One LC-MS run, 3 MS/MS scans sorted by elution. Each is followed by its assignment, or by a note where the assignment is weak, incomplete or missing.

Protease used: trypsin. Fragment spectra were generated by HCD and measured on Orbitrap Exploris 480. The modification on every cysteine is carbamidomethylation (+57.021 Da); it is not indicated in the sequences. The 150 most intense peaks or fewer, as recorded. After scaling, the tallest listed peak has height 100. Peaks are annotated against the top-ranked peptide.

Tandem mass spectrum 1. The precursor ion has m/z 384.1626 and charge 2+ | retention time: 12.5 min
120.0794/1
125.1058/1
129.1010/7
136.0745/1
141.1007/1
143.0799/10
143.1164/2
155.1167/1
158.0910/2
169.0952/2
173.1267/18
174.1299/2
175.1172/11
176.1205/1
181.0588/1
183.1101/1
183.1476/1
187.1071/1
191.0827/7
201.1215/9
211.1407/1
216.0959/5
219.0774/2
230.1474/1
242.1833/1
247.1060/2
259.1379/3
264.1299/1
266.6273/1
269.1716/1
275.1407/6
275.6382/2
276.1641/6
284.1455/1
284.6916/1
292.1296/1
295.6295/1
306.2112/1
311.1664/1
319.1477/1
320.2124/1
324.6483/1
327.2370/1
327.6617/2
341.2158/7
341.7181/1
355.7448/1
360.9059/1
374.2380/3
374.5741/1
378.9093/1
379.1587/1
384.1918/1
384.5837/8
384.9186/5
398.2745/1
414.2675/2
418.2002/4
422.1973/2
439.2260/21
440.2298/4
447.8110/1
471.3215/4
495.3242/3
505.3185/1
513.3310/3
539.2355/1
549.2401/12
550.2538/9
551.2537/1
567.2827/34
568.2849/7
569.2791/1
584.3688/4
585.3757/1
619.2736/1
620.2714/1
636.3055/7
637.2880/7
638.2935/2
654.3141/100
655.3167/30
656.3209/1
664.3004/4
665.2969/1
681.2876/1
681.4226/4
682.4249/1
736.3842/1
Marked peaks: nothing assigned
What it could be: unassigned

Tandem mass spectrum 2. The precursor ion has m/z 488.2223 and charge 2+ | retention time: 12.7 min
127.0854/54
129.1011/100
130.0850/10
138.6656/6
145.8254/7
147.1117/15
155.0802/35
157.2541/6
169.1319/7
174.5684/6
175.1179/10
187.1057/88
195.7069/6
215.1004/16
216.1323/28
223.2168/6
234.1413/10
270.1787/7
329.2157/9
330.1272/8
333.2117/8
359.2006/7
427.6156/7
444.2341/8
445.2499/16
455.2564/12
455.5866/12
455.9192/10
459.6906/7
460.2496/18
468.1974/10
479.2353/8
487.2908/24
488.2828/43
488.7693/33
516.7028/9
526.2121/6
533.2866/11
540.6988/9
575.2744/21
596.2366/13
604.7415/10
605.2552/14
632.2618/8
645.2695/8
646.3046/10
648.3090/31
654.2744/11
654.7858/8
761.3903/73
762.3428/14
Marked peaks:
175.1179  y1
359.2006  y3
460.2496  y4
575.2744  y5
646.3046  y6
215.1004  b2
330.1272  b3
187.1057  a2
What it could be:
  DVDADTPSR: 0.90

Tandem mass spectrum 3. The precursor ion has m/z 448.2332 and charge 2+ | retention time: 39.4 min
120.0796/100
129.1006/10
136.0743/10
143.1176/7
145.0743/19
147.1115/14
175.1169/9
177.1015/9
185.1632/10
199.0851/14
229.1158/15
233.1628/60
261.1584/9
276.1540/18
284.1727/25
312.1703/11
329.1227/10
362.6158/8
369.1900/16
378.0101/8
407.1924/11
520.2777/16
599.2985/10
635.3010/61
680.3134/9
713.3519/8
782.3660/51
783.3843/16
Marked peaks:
147.1115  y1
276.1540  y2
407.1924  y3
520.2777  y4
635.3010  y5
782.3660  y6
261.1584  b2
129.1006  y1-H2O
233.1628  a2
229.1158  DL internal
120.0796  imm F
What it could be:
  LFDLMEK: 0.95